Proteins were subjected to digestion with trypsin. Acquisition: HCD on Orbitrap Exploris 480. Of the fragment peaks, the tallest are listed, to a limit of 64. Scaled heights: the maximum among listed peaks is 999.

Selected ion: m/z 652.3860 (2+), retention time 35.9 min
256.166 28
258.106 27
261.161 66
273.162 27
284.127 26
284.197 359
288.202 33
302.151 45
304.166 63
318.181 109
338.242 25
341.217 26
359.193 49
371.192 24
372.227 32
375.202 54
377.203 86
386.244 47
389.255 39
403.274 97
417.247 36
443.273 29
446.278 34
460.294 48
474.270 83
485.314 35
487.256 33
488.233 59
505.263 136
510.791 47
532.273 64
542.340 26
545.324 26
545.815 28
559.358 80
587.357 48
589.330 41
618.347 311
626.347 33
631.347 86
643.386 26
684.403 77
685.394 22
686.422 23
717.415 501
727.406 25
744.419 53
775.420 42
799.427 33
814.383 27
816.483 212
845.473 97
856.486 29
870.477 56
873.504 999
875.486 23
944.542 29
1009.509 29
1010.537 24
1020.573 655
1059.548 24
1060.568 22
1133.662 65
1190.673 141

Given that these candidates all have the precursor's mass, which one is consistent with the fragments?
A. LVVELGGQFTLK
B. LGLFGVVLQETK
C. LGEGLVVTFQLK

B
Tally of matched b and y ions: 1 for A, 13 for B and 2 for C.

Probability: 0.99
Peak annotations: 873.504 (y8), 1020.573 (y9), 717.415 (y6), 284.197 (b3), 618.347 (y5), 816.483 (y7), 1190.673 (y11), 505.263 (y4), 318.181 (int. GLF), 377.203 (y3), 559.358 (a6), 261.161 (int. LF), 1133.662 (y10), 304.166 (int. FGV), 488.233 (y4-17), 375.202 (int. GLFG), 359.193 (y3-18), 587.357 (b6), 510.791 (y9^2), 487.256 (y4-18), 856.486 (y8-17), 256.166 (int. GVV), 258.106 (int. QE), 341.217 (int. VLQ), 643.386 (prec-18^2), 371.192 (int. LQE), 686.422 (b7)
Looks chimeric with: ILVAVDDPADVTLVDELR [z=3] - 288.202 (y2), 417.247 (y3), 532.273 (y4), 845.473 (y7), 944.542 (y8)